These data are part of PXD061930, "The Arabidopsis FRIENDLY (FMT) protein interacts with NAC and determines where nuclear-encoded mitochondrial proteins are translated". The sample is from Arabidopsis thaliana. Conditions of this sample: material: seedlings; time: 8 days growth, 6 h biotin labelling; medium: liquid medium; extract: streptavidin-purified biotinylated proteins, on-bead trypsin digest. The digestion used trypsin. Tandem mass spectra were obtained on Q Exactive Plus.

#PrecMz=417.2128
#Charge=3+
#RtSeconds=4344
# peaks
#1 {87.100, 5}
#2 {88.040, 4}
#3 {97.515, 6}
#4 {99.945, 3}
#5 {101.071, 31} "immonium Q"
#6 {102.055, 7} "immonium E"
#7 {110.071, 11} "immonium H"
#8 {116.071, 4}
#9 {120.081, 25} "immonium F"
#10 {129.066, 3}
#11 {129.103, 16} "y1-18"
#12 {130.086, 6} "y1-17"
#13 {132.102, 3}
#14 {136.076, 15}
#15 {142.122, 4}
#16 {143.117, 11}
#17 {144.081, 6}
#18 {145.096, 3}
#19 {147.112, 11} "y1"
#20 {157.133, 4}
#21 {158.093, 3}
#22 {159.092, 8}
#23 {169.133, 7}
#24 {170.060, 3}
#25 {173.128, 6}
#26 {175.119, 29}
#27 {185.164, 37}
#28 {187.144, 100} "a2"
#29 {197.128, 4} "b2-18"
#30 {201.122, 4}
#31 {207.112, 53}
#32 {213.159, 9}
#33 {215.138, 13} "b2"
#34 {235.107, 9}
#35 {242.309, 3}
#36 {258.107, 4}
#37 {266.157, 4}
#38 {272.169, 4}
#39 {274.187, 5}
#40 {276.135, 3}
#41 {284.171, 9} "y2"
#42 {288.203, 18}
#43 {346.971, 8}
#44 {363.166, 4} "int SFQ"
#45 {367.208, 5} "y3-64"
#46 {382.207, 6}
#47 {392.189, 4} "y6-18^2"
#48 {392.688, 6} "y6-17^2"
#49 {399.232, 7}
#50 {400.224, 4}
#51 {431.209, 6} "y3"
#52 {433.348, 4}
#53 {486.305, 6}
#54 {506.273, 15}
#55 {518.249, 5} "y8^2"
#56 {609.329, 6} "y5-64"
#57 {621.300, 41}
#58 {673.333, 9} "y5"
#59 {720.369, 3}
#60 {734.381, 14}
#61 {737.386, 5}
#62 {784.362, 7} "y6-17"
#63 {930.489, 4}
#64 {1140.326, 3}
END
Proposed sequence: TISFQELM[Oxidation]HK, confident, 99%
Modified residues: oxidation on M8
Formula: C55H88N14O17S
Monoisotopic mass: 1248.6173 Da
Mass error: -0.5 ppm
Intensity explained: 42%
Bonds covered: 5 of 9
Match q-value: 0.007
Precursor neutral mass: 1248.617 Da
Residues whose order the peaks leave open: T1-I2, S3-Q5, E6-L7